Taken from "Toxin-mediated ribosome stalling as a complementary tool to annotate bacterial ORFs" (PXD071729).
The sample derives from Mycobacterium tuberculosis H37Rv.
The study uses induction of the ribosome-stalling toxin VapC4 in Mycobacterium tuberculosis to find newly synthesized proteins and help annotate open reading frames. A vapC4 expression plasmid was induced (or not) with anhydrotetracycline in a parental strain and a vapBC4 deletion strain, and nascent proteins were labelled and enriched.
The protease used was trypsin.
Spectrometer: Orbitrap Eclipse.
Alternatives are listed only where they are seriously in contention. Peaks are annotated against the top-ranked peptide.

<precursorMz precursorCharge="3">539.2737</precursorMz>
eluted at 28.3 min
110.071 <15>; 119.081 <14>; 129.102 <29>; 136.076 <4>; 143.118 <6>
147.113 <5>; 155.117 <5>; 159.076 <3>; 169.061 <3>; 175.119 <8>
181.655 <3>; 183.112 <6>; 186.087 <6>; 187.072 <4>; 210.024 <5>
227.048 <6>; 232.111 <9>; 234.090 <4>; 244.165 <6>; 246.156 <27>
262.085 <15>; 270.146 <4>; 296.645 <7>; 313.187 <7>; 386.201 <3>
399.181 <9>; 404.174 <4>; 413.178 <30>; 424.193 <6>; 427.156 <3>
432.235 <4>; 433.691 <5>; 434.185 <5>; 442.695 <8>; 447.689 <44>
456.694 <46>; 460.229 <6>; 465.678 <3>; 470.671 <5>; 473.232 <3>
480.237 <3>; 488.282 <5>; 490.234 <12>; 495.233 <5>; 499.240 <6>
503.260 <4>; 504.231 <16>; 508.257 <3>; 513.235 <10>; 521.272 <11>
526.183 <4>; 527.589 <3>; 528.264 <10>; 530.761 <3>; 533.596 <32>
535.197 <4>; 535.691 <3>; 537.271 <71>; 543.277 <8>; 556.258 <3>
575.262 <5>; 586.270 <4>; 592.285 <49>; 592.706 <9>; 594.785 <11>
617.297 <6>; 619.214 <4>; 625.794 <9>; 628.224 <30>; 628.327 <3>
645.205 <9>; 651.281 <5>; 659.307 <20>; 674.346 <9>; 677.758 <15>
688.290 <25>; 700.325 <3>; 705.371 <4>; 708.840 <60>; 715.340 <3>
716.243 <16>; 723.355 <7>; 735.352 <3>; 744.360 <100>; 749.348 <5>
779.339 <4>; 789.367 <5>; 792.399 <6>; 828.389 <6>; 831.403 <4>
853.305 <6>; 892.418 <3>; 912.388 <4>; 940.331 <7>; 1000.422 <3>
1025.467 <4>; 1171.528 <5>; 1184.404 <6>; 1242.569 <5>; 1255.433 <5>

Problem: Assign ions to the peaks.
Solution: 175.119 [y1 +R], 246.156 [y2 +A], 488.282 [y4 +LE], 674.346 [y6 +GE], 789.367 [y7 +D], 537.271 [y9^2 +QR], 594.785 [y10^2 +D], 659.307 [y11^2 +E], 708.840 [y12^2 +V], 744.360 [y13^2 +A], 543.277 [b5], 528.264 [y9-H2O^2], 1171.528 [y10-NH3], 586.270 [y10-NH3^2], 700.325 [y12-NH3^2], 735.352 [y13-H2O^2], 183.112 [b2-NH3], 556.258 [b10-NH3^2], 533.596 [prec-NH3^3]

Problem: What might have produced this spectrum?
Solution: KAVEDQRDGELEAR
Chance of being right: 99%
Other contenders: -

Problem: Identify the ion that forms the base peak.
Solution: The ion y13^2 accounts for m/z 744.360: the last 13 residues (AVEDQRDGELEAR), charge 2+.